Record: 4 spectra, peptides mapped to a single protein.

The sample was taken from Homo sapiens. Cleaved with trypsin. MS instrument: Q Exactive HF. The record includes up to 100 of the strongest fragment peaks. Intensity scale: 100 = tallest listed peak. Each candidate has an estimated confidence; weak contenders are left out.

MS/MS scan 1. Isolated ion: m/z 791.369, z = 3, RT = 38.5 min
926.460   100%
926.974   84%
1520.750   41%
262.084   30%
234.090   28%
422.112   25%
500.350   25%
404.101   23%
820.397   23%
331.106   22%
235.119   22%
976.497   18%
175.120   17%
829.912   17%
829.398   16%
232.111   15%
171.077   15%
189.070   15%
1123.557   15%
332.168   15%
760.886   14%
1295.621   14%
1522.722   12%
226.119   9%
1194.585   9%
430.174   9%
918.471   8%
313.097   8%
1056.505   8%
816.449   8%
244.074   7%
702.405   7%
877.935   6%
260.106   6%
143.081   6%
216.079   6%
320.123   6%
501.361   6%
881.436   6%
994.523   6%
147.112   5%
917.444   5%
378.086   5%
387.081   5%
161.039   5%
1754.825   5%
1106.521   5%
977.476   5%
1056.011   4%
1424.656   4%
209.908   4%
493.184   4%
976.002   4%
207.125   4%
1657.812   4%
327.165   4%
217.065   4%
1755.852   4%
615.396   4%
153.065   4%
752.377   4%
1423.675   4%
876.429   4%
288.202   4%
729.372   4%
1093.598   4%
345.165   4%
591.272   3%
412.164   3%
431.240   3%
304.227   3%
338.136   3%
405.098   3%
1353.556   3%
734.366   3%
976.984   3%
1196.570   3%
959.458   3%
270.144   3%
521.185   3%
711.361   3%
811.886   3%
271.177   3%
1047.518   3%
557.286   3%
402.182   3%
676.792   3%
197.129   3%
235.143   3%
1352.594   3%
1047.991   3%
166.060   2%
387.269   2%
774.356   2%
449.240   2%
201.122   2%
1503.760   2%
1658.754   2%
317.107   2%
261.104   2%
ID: C(+57.02)TC(+57.02)VPPHPQTAFC(+57.02)NSDLVIR
Confidence: 99%
Fragment ions: 175.120 = y1; 197.129 = VP internal; 207.125 = PH-CO internal; 226.119 = PQ internal; 232.111 = C(+57.02)V-CO internal; 234.090 = a2; 235.119 = PH internal; 244.074 = b2-H2O; 260.106 = C(+57.02)V internal; 262.084 = b2; 271.177 = y2-NH3; 288.202 = y2; 317.107 = NSD internal; 327.165 = PQT internal; 332.168 = PPH internal; 387.269 = y3; 404.101 = b3-H2O; 422.112 = b3; 431.240 = VPPH internal; 493.184 = a4; 500.350 = y4; 521.185 = b4; 702.405 = y6; 752.377 = y13-NH3 2+; 760.886 = y13 2+; 816.449 = y7; 820.397 = y14-H2O 2+; 829.398 = y14 2+; 877.935 = y15 2+; 917.444 = y16-H2O 2+; 926.460 = y16 2+; 959.458 = y8-NH3; 976.002 = y17 2+; 976.497 = y8; 1047.518 = y18-NH3 2+; 1056.011 = y18 2+; 1056.505 = y18 2+ 13C; 1106.521 = y19 2+; 1123.557 = y9; 1194.585 = y10; 1295.621 = y11; 1423.675 = y12; 1520.750 = y13; 1657.812 = y14

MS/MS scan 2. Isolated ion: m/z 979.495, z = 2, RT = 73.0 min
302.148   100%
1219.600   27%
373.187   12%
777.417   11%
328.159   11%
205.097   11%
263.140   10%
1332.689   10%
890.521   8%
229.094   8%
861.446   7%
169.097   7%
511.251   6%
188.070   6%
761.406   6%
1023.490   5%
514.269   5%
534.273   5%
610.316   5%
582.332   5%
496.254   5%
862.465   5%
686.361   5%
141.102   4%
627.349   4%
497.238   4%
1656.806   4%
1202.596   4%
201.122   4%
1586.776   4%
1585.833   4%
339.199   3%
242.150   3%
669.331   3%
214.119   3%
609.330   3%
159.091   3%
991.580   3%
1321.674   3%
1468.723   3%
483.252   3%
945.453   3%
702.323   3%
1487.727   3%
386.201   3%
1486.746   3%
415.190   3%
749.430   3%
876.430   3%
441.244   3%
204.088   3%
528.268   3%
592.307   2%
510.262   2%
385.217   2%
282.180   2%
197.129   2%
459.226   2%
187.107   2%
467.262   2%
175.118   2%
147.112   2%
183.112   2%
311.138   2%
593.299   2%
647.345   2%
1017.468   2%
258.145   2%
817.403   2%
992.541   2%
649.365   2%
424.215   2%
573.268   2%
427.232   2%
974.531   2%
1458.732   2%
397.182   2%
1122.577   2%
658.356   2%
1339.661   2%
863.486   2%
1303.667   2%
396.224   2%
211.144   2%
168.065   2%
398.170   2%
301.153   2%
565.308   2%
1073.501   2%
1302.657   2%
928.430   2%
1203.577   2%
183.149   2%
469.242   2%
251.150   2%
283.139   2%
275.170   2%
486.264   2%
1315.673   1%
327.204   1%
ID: LQDGLLHITTC(+57.02)SFVAPW
Confidence: 99%
Fragment ions: 159.091 = Imm-W; 205.097 = y1; 242.150 = b2; 302.148 = y2; 373.187 = y3; 510.262 = b5-NH3; 749.430 = a7; 777.417 = b7; 890.521 = b8; 974.531 = b9-NH3; 1321.674 = b12-H2O; 1339.661 = b12; 1458.732 = a13; 1468.723 = b13-H2O; 1486.746 = b13; 1585.833 = b14

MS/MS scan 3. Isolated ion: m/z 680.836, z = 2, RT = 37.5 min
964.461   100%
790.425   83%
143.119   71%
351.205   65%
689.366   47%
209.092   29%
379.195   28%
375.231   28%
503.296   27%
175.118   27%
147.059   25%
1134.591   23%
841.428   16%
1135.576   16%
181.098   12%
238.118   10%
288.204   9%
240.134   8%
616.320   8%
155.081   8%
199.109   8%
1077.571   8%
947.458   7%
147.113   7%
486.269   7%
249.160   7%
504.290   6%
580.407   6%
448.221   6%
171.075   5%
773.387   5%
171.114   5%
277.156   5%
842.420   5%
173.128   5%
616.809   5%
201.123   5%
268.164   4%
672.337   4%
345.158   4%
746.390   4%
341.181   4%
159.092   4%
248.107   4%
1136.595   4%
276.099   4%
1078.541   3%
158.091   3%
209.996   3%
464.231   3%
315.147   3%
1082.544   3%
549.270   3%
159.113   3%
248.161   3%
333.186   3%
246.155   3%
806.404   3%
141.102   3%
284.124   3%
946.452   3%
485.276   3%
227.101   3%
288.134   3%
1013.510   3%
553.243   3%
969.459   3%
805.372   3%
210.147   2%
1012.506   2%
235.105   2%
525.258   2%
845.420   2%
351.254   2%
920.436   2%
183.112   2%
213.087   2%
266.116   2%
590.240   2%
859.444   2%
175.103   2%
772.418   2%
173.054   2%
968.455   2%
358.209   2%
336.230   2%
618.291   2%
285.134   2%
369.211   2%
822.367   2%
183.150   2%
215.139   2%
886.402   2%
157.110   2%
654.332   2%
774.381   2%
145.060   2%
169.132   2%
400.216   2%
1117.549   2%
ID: EPGLC(+71.04)TWQSLR
Confidence: 90%
Fragment ions: 143.119 = GL-CO internal; 155.081 = PG internal; 157.110 = y1-H2O; 158.091 = y1-NH3; 159.092 = Imm-W; 171.114 = GL internal; 173.128 = SL-CO internal; 175.118 = y1; 183.112 = SL-H2O internal; 199.109 = a2; 201.123 = SL internal; 209.092 = b2-H2O; 227.101 = b2; 248.107 = C(+71.04)T-CO internal; 266.116 = b3-H2O; 268.164 = PGL internal; 276.099 = C(+71.04)T internal; 284.124 = b3; 288.134 = TW internal; 288.204 = y2; 315.147 = WQ internal; 345.158 = GLC(+71.04) internal; 358.209 = y3-NH3; 375.231 = y3; 379.195 = b4-H2O; 485.276 = y4-H2O; 486.269 = y4-NH3; 503.296 = y4; 553.243 = b5-H2O; 590.240 = C(+71.04)TWQ internal; 616.320 = y10 2+; 672.337 = precursor-NH3 2+; 689.366 = y5; 772.418 = y6-H2O; 773.387 = y6-NH3; 790.425 = y6; 946.452 = y7-H2O; 947.458 = y7-NH3; 964.461 = y7; 1077.571 = y8; 1117.549 = y9-NH3; 1134.591 = y9

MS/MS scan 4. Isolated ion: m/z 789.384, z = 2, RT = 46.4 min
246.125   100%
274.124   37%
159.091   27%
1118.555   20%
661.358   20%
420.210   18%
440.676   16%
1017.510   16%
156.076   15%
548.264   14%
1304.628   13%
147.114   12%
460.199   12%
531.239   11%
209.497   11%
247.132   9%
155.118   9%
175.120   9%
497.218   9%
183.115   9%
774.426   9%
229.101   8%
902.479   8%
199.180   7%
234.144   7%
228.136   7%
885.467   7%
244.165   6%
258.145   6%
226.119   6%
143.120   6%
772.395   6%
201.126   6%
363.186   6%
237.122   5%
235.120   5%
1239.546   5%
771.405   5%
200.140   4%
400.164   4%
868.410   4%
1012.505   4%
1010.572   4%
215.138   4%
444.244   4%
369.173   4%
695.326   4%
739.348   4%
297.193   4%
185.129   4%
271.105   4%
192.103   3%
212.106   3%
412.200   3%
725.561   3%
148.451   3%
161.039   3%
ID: C(+57.02)LWTDQLLQGSEK
Confidence: 99%
Fragment ions: 147.114 = y1; 159.091 = Imm-W; 246.125 = a2; 258.145 = y2-H2O; 274.124 = b2; 363.186 = y3; 420.210 = y4; 460.199 = b3; 531.239 = y5-NH3; 548.264 = y5; 661.358 = y6; 774.426 = y7; 885.467 = y8-NH3; 902.479 = y8; 1012.505 = b8-H2O; 1017.510 = y9; 1118.555 = y10; 1304.628 = y11

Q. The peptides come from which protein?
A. Metalloproteinase inhibitor 1 (TIMP1, P01033).

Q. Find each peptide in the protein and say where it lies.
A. CTCVPPHPQTAFCNSDLVIR (24-43), LQDGLLHITTCSFVAPW (112-128), CLWTDQLLQGSEK (168-180), EPGLCTWQSLR (193-203).

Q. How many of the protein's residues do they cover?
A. Coverage: 61 of 207 residues, 29%.